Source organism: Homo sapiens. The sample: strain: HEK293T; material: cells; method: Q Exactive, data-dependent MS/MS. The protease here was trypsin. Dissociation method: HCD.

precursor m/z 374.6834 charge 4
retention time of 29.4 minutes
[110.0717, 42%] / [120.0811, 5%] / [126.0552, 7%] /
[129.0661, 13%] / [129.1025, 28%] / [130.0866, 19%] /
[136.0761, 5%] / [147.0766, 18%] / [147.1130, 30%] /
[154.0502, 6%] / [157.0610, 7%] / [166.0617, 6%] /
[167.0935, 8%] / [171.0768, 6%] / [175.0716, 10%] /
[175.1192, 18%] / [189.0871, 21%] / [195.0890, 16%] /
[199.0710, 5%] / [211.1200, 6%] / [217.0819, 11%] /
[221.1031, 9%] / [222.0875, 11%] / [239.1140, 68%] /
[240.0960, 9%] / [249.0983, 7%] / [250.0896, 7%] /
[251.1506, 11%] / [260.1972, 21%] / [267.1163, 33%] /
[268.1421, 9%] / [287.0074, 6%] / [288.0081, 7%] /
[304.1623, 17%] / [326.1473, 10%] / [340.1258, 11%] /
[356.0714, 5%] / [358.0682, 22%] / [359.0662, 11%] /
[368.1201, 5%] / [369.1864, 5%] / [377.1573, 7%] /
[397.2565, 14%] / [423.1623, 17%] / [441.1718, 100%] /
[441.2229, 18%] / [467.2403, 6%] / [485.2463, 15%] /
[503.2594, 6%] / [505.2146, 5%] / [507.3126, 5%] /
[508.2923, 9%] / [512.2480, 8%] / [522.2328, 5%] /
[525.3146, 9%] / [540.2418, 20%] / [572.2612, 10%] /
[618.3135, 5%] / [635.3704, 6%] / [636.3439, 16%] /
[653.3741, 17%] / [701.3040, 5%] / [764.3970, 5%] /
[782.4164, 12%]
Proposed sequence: THSDVSSEQQHLK
Estimated confidence: near certain, 99%
Formula: C61H98N20O24 | Matched intensity: 62% | Protein's organism: Homo sapiens | Order not fixed by the main ion series: T1-H2
Peaks accounted for: 147.1130 = y1 | 260.1972 = y2 | 397.2565 = y3 | 525.3146 = y4 | 653.3741 = y5 | 782.4164 = y6 | 239.1140 = b2 | 326.1473 = b3 | 441.1718 = b4 | 540.2418 = b5 | 129.1025 = y1-H2O | 130.0866 = y1-NH3 | 508.2923 = y4-NH3 | 636.3439 = y5-NH3 | 221.1031 = b2-H2O | 423.1623 = b4-H2O | 522.2328 = b5-H2O | 211.1200 = a2 | 512.2480 = a5 | 147.0766 = internal SS-CO | 157.0610 = internal SS-H2O | 175.0716 = internal SS | 189.0871 = internal SE-CO | 199.0710 = internal SE-H2O | 217.0819 = internal SE | 251.1506 = internal HL | 340.1258 = internal HSD | 110.0717 = immonium H